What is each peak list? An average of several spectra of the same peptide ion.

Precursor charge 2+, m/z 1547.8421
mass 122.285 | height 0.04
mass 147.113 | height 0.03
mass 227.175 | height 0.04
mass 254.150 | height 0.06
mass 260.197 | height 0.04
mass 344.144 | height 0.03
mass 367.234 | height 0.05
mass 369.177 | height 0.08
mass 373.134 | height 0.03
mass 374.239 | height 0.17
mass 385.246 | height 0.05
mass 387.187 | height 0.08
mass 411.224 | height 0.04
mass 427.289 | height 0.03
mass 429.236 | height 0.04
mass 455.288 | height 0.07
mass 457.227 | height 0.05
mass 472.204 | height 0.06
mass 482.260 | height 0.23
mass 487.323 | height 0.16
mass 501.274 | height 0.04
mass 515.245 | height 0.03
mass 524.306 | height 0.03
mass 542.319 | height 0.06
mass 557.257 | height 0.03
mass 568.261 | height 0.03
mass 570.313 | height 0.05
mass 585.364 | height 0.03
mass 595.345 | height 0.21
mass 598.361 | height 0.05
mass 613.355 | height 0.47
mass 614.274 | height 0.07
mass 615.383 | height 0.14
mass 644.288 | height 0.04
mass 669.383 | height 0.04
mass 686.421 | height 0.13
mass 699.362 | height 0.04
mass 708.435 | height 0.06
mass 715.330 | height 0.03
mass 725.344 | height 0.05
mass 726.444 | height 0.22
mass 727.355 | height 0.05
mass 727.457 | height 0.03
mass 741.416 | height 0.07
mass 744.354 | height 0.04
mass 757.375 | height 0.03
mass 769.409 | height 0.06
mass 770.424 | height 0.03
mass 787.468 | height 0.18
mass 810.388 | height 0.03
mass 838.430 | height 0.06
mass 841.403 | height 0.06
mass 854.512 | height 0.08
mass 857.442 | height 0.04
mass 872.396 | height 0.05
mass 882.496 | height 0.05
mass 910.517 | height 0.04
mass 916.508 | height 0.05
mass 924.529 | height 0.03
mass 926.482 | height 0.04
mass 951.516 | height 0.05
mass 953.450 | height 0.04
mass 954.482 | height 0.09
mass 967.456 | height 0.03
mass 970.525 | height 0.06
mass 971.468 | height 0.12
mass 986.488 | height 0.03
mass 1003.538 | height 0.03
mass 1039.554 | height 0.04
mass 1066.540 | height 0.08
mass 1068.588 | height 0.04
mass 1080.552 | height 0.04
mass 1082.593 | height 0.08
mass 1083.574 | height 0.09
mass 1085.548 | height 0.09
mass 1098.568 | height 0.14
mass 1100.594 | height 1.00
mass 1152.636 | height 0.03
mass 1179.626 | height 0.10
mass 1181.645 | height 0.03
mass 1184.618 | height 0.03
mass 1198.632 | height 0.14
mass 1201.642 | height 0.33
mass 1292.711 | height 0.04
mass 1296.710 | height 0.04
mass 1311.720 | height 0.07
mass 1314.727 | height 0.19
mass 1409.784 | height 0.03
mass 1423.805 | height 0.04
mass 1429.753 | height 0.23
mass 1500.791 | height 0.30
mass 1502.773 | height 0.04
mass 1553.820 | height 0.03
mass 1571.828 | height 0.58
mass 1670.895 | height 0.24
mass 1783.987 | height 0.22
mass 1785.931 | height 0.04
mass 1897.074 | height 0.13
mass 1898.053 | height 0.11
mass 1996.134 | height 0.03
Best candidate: IIDLSAIQ(deam)DEVILVAADLTPSETAQLNLK [high]
Mods: deamidation on Q8 | Elemental formula: C137H232N32O48 | Monoisotopic mass: 3093.6697 Da | Explained intensity: 66% | Bond coverage: 24 of 28 | Taxon: Escherichia coli
Peak annotations: y_1 = 147.11; b_2 = 227.18; y_2 = 260.20; internal DEV = 344.14; y_3 = 374.24; internal LSAI = 385.25; internal DLSA = 387.19; a_4 = 427.29; internal IDLS = 429.24; b_4 = 455.29; internal DEVI = 457.23; y_4 = 487.32; b_5-18 = 524.31; b_5 = 542.32; a_6 = 585.36; b_6-18 = 595.35; y_5-17 = 598.36; b_6 = 613.36; internal PSETAQ = 614.27; y_5 = 615.38; y_6 = 686.42; b_7-18 = 708.44; b_7 = 726.44; b_7 13C = 727.46; y_7 = 787.47; y_8 = 916.51; y_9 = 1003.54; y_10-18 = 1082.59; y_10-17 = 1083.57; y_10 = 1100.59; y_11-17 = 1184.62; y_11 = 1201.64; y_12-18 = 1296.71; y_12 = 1314.73; y_13 = 1429.75; y_14 = 1500.79; y_15-18 = 1553.82; y_15 = 1571.83; y_16 = 1670.90; y_17 = 1783.99; y_18 = 1897.07; y_18 13C = 1898.05; y_19 = 1996.13

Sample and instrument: The analysed material came from Escherichia coli. Ions fragmented via HCD.